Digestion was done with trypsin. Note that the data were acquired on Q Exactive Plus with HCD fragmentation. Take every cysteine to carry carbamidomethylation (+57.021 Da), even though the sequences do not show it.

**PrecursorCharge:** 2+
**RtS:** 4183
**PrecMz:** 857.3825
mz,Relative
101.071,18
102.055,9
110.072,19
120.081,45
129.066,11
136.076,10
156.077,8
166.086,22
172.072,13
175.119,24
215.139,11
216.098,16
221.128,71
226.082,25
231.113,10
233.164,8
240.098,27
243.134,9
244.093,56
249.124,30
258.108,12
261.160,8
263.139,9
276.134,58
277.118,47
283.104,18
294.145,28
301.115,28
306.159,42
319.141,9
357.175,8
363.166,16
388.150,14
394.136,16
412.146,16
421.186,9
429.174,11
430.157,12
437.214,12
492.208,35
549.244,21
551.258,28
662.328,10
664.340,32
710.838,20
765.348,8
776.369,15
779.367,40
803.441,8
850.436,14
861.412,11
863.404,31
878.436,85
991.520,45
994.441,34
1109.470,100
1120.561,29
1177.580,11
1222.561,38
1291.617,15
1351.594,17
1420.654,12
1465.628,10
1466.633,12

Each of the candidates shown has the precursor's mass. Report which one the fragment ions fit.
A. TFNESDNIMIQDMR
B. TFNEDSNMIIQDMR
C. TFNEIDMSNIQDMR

C - TFNEIDMSNIQDMR.

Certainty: 99%
Fragment matches:
- y1, 175.119
- y2, 306.159
- y3, 421.186
- y4, 549.244
- y5, 662.328
- y6, 776.369
- y7, 863.404
- y8, 994.441
- y9, 1109.470
- y10, 1222.561
- y11, 1351.594
- y12, 1465.628
- b2, 249.124
- b3, 363.166
- b4, 492.208
- b2-H2O, 231.113
- a2, 221.128
- int. NEI, 357.175
- immonium Q, 101.071
- immonium E, 102.055
- immonium F, 120.081
- y12 iso1, 1466.633